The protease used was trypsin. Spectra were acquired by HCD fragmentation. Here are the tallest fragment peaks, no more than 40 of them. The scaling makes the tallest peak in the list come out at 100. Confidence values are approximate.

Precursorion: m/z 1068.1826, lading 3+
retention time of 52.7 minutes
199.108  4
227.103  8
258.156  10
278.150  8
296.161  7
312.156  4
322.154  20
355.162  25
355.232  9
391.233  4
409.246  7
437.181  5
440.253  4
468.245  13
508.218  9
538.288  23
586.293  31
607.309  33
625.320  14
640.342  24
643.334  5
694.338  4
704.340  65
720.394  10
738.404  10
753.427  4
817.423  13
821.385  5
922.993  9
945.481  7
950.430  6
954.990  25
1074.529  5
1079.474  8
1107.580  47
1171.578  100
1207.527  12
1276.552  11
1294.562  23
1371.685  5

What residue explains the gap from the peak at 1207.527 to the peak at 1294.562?
Peak-to-peak difference 87.035; matches serine (S), residue mass 87.032.

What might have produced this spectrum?
1) LLQYGDMEEGASPPTLESLPEQLPVADM(ox)R (0.99)

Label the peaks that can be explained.
199.11 -> internal-PT, 227.10 -> internal-PE, 258.16 -> y2-CH4SO, 278.15 -> internal-PPT-H2O, 296.16 -> internal-PPT, 322.15 -> y2, 355.16 -> internal-PEQ, 355.23 -> b3, 409.25 -> internal-PPTL, 437.18 -> y3, 468.25 -> internal-LPEQ, 508.22 -> y4, 538.29 -> internal-PPTLE, 586.29 -> y10 2+, 625.32 -> internal-PPTLES, 640.34 -> y6-CH4SO, 704.34 -> y6, 753.43 -> y7-CH4SO, 817.42 -> y7, 821.39 -> b7, 922.99 -> y17-CH4SO 2+, 945.48 -> y8, 950.43 -> b8, 954.99 -> y17 2+, 1074.53 -> y9, 1079.47 -> b9, 1107.58 -> y10-CH4SO, 1171.58 -> y10, 1207.53 -> b11, 1276.55 -> b12-H2O, 1294.56 -> b12, 1371.69 -> y12

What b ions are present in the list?
b3, b7, b8, b9, b11 and b12.

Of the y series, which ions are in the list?
y2, y3, y4, y6, y7, y8, y9, y10, y12 and y17.

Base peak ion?
m/z 1171.578 = y10; the last 10 residues (PEQLPVADMR), charge 1+.